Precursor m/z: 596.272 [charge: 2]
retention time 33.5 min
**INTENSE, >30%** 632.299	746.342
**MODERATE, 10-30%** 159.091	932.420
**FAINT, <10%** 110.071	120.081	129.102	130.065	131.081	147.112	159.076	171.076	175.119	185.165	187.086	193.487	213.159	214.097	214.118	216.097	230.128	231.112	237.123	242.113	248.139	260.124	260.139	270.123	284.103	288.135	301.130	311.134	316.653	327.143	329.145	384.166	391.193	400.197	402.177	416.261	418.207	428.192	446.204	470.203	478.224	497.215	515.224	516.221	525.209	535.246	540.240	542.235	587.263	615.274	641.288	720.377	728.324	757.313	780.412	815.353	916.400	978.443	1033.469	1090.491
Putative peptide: TGTWNPGSSER
Estimated confidence: secure, 99%
Close rivals: nothing close
Mods: none
Elemental formula: C49H74N16O19
Intensity explained: 74%
Backbone bonds with an ion: 9 of 10
Organism: Homo sapiens
Order not fixed by the main ion series: S9-E10
Identified fragments: 632.299 y(6), 746.342 y(7), 159.091 imm W, 932.420 y(8), 159.076 b(2), 535.246 y(5), 175.119 y(1), 428.192 b(4)-H2O, 260.124 b(3), 587.263 p-H2O^2+, 301.130 int(WN), 542.235 b(5)-H2O, 316.653 y(6)^2+, 260.139 int(TW-CO), 288.135 int(TW), 402.177 int(TWN), 1033.469 y(9), 270.123 int(TW-H2O), 242.113 b(3)-H2O, 418.207 a(4), 478.224 y(4), 446.204 b(4), 615.274 y(6)-NH3, 131.081 a(2), 329.145 int(PGSS), 1090.491 y(10), 391.193 y(3), 384.166 int(TWN-H2O)

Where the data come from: The sample originates from Homo sapiens. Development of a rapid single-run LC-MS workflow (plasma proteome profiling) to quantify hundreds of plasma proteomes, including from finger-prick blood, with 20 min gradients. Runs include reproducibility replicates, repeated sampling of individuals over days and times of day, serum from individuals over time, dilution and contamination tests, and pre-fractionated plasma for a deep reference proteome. Fragmentation mode: HCD.